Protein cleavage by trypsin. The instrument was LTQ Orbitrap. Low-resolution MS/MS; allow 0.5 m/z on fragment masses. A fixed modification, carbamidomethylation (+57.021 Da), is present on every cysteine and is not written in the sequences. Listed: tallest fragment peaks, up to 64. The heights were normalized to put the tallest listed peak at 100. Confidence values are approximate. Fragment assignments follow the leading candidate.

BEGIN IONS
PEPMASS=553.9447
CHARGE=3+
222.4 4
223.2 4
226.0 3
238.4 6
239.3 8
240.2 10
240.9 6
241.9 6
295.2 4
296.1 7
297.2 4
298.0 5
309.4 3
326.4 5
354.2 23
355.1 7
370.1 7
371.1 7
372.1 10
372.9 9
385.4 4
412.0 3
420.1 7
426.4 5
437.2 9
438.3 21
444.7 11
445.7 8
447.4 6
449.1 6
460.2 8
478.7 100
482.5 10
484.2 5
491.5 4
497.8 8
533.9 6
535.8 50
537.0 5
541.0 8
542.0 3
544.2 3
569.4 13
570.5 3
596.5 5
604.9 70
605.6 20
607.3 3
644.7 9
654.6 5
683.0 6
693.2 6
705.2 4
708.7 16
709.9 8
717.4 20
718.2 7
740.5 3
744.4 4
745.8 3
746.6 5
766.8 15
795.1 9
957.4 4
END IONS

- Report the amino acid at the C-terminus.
  K (lysine).

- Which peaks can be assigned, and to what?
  [(478.7, "y(16)-H3PO4(3+)"), (604.9, "y(13)(2+)"), (354.2, "b(5)-H3PO4"), (717.4, "y(16)-H3PO4(2+)"), (708.7, "b(17)-H3PO4(2+)"), (766.8, "y(16)(2+)"), (569.4, "y(12)(2+)"), (795.1, "y(17)(2+)"), (644.7, "b(16)-H3PO4(2+)"), (355.1, "b(5)-H3PO4 M+1"), (296.1, "b(3)"), (683.0, "y(15)(2+)"), (447.4, "b(12)-H3PO4(2+)"), (533.9, "y(11)(2+)"), (654.6, "y(14)(2+)"), (484.2, "y(10)(2+)")]

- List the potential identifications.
  1. AGS(ph)GVAAVAGGLSVAHQK | 99%

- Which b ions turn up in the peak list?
  b3.